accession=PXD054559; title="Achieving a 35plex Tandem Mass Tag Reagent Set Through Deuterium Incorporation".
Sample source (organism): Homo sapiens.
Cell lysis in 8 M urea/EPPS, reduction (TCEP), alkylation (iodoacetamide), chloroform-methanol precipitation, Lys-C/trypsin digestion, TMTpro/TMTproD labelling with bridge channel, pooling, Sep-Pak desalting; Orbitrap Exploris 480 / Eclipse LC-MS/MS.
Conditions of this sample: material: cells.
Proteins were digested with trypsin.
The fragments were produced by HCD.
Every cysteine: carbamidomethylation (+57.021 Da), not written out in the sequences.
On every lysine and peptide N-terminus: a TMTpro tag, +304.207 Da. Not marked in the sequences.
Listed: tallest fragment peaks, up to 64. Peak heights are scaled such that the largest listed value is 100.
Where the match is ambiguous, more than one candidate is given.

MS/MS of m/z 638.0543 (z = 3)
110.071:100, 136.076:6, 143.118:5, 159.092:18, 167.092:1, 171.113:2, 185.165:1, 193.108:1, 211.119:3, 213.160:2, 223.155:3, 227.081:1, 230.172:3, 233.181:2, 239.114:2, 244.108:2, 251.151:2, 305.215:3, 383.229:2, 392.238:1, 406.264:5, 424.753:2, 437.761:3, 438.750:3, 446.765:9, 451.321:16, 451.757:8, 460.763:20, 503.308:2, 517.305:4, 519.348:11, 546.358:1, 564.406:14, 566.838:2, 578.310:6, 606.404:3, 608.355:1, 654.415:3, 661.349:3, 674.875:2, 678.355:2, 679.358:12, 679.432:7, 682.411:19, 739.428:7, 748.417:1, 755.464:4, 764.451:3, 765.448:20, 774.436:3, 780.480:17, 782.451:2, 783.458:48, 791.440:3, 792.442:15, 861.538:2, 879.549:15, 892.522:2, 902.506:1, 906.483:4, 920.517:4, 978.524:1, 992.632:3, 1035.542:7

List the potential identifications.
TLYTHIVTDIK [0.99]

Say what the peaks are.
  451.321 y_1
  564.406 y_2
  679.432 y_3
  780.480 y_4
  879.549 y_5
  992.632 y_6
  406.264 b_1
  519.348 b_2
  682.411 b_3
  783.458 b_4
  920.517 b_5
  460.763 b_5++
  517.305 b_6++
  566.838 b_7++
  674.875 b_9++
  861.538 y_5-H2O
  765.448 b_4-H2O
  902.506 b_5-H2O
  451.757 b_5-H2O++
  608.355 b_8-H2O++
  654.415 a_3
  755.464 a_4
  892.522 a_5
  185.165 int. IV-CO
  211.119 int. TH-CO
  213.160 int. IV
  223.155 int. HI-CO
  239.114 int. TH
  251.151 int. HI
  110.071 imm. H
  136.076 imm. Y
  305.215 cleaved tag

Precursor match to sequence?
Since the calculated m/z is 638.0515, the error works out to +4.4 ppm.

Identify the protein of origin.
Protein SDA1 homolog (SDAD1, Q9NVU7), residues 136 to 146.

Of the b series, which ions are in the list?
b1, b2, b3, b4, b5, b6, b7 and b9.

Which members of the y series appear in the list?
y1, y2, y3, y4, y5 and y6.